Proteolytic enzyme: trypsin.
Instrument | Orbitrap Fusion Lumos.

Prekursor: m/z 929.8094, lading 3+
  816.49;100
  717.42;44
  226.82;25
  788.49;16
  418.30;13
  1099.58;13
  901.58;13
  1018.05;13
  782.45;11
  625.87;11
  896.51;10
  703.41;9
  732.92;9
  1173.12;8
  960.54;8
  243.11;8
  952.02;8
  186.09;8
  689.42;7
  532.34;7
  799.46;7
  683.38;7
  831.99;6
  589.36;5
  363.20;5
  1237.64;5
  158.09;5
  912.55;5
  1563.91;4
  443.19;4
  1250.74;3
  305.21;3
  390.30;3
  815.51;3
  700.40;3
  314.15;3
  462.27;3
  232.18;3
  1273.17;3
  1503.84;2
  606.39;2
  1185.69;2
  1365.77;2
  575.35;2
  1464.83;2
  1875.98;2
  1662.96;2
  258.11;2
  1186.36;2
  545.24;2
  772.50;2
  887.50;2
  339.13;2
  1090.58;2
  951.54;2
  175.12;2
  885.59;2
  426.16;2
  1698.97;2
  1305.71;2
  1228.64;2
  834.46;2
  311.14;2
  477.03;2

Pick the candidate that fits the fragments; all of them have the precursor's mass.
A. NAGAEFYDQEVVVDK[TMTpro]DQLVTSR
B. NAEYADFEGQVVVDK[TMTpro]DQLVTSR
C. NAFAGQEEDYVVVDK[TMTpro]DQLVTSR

A fits best.

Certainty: 0.99
Marked peaks: 158.09 [a2+], 175.12 [y1+], 186.09 [b2+], 243.11 [b3+], 258.11 [internal-GAE], 305.21 [cleaved tag], 314.15 [b4+], 363.20 [y3+], 426.16 [b5-NH3+], 443.19 [b5+], 462.27 [y4+], 575.35 [y5+], 625.87 [y8++], 683.38 [y9++], 703.41 [y6+], 732.92 [y10++], 782.45 [y11++], 831.99 [y12++], 887.50 [y13-H2O++], 896.51 [y13++], 951.54 [y14-H2O++], 952.02 [y14-NH3++], 960.54 [y14++], 1018.05 [y15++], 1090.58 [y16-H2O++], 1099.58 [y16++], 1173.12 [y17++], 1228.64 [y18-H2O++], 1237.64 [y18++], 1250.74 [y8+], 1273.17 [y19++], 1365.77 [y9+], 1464.83 [y10+], 1563.91 [y11+], 1662.96 [y12+]